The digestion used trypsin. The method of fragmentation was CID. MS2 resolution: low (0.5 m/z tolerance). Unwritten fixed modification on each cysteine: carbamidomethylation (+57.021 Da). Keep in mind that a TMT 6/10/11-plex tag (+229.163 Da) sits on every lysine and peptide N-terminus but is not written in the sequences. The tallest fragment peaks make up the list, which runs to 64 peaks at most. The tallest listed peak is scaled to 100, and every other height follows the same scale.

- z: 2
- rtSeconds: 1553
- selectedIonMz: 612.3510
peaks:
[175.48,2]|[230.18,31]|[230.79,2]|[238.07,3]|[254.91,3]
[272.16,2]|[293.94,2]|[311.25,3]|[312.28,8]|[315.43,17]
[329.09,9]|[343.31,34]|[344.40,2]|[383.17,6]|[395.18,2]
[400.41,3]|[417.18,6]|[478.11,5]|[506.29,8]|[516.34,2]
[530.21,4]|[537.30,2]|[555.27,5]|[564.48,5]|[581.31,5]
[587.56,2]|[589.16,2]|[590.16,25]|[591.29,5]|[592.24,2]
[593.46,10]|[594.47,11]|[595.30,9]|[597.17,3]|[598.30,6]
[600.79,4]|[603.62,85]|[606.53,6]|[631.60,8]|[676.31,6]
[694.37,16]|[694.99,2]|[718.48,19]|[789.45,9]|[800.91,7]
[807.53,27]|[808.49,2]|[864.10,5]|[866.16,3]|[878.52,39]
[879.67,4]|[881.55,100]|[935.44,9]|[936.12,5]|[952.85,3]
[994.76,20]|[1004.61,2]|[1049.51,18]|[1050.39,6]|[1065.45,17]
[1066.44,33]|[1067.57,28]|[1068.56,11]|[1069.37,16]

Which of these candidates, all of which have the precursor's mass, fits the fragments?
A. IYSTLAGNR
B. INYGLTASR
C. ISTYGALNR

Final answer: A, IYSTLAGNR. Matches (b and y ions) = 14 for A, 4 for B and 7 for C.

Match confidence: very strong
Peak annotations: 417.18 = y4, 530.21 = y5, 631.60 = y6, 718.48 = y7, 881.55 = y8, 343.31 = b1, 506.29 = b2, 593.46 = b3, 694.37 = b4, 807.53 = b5, 878.52 = b6, 935.44 = b7, 1049.51 = b8, 272.16 = y2-NH3, 329.09 = y3-NH3, 676.31 = b4-H2O, 789.45 = b5-H2O, 315.43 = a1, 603.62 = parent-H2O 2+, 808.49 = b5 isotope, 879.67 = b6 isotope, 1050.39 = b8 isotope